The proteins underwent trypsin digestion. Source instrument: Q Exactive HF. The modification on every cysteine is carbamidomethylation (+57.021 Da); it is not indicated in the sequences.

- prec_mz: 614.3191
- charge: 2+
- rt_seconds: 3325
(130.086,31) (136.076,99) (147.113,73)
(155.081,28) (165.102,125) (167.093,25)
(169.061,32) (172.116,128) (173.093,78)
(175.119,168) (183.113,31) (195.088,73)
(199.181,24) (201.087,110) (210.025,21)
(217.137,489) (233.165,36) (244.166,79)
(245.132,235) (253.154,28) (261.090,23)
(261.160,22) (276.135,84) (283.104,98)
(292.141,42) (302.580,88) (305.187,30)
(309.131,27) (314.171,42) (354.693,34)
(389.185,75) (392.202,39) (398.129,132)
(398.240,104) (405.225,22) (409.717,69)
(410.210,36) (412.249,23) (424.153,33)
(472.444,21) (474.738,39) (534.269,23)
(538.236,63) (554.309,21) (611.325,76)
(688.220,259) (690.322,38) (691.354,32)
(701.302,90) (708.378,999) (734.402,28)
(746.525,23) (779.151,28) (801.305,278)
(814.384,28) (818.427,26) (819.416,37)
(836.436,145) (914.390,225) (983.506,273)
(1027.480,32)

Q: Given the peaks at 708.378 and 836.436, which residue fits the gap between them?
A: The gap is 128.058, which matches glutamine (Q), residue mass 128.059.

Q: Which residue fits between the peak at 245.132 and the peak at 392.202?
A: The gap comes to 147.070. The residue that fits is phenylalanine (F), residue mass 147.068.

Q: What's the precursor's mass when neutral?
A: The expression (m/z − 1.00728) × 2 evaluates to 1226.624 Da.

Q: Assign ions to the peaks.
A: 708.378 is y6; 217.137 is a2; 983.506 is y8; 245.132 is b2; 175.119 is y1; 836.436 is y7; 276.135 is internal FQ; 611.325 is y5; 195.088 is internal GH; 409.717 is y7-H2O++; 292.141 is internal PGH; 392.202 is b3; 819.416 is y7-NH3; 233.165 is internal LF-CO; 410.210 is y7-NH3++; 354.693 is y6++; 691.354 is y6-NH3; 155.081 is internal PG; 818.427 is y7-H2O; 167.093 is internal GH-CO; 534.269 is internal PGHIE; 261.160 is internal LF; 405.225 is internal PGHI; 554.309 is y4

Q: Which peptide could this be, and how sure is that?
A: MLFQPGHIER
Conf.: 99%

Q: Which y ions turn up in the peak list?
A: y1, y4, y5, y6, y7 and y8.